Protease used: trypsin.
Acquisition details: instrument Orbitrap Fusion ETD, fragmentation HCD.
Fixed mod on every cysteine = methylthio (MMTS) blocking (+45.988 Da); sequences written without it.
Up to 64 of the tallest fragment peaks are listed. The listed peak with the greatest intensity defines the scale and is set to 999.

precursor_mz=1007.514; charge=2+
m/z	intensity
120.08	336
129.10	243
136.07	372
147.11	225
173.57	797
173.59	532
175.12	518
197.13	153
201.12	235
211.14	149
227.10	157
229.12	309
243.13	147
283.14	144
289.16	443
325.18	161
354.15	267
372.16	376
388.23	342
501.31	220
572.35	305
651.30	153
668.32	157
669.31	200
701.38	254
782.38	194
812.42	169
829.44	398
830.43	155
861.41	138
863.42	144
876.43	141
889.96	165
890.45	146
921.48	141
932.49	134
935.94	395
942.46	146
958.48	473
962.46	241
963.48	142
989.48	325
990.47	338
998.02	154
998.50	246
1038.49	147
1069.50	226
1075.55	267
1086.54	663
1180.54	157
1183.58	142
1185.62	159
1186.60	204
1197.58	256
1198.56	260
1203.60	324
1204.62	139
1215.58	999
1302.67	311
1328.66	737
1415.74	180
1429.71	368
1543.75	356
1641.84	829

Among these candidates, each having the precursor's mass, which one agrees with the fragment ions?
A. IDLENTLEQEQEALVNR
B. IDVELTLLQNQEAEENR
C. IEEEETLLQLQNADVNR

Option A. The b and y ions that match come to 14 for A, 3 for B and 4 for C.

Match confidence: highly likely
Fragment assignments:
175.12	y1
201.12	a2
229.12	b2
243.13	internal LE
289.16	y2
388.23	y3
501.31	y4
572.35	y5
668.32	b6-H2O
669.31	b6-NH3
701.38	y6
782.38	b7-NH3
812.42	y7-NH3
829.44	y7
942.46	y16-NH3 2+
958.48	y8
998.50	precursor-H2O 2+
1038.49	b9-H2O
1069.50	y9-NH3
1086.54	y9
1197.58	y10-H2O
1198.56	y10-NH3
1215.58	y10
1328.66	y11
1429.71	y12
1543.75	y13